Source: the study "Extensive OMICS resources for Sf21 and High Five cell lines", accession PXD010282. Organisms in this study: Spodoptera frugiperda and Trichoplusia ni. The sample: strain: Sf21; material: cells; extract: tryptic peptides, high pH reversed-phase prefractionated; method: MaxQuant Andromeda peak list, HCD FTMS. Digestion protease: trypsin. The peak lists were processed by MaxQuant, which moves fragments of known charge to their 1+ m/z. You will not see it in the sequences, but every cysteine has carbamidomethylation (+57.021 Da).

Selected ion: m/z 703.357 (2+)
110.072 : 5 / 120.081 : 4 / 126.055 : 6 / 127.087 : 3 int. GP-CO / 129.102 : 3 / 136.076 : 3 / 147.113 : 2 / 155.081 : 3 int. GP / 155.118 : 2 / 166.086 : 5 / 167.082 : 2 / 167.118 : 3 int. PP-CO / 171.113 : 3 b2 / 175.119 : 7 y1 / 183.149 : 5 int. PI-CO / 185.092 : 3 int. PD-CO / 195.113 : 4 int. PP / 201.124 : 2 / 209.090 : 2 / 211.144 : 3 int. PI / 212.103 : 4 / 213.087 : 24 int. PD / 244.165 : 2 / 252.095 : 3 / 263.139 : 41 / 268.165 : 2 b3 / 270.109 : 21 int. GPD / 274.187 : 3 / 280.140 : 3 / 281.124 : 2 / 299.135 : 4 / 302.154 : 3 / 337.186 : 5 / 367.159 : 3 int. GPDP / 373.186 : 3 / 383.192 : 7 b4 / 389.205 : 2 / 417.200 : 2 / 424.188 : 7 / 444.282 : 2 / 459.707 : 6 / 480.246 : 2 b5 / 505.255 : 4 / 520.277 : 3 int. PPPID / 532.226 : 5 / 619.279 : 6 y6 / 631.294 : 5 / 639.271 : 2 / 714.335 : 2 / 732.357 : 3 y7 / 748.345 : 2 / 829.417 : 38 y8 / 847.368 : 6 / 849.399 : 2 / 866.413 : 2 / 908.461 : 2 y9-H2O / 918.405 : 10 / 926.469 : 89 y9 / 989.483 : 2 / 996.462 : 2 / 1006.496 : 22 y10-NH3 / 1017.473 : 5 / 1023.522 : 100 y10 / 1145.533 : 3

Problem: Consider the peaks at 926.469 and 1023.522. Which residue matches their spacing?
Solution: The distance between the peaks is 97.053, which fits the residue mass of proline (P), 97.053.

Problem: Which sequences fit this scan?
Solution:
1. IGPDPPPIDGANSR 99%

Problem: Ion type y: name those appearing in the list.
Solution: y1, y6, y7, y8, y9 and y10.